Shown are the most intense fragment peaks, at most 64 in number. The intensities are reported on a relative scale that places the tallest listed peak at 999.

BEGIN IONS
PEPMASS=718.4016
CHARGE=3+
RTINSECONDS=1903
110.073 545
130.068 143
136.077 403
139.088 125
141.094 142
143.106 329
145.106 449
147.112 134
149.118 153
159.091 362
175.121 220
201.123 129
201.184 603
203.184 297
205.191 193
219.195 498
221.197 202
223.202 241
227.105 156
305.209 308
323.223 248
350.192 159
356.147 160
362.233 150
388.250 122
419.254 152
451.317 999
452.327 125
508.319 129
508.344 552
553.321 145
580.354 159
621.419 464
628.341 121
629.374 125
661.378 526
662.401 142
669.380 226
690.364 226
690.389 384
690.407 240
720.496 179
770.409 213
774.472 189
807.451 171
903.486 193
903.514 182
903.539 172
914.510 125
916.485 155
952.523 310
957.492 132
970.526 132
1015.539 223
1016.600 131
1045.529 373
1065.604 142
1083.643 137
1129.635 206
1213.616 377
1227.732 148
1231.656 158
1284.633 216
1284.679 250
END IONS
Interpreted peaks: 451.317: y1 +K[+304.2054], 350.192: b4^2, 770.409: b5 +A, 970.526: b7 +LS, 952.523: b7-H2O, 1065.604: b8-H2O, 110.073: immonium H, 136.077: immonium Y
Top hit: [+304.2054]-AGHEALSIIVDEYK[+304.2054]
Assignment confidence: weak
Alternative assignments: none
Neutral mass: 2152.183 Da

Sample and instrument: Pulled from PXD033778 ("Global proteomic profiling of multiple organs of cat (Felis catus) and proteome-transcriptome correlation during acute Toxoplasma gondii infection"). In terms of species, the sample is from Felis catus. Conditions of this sample: time: 7 days post-infection. Proteolysis: trypsin. The measurements were made on TripleTOF 5600.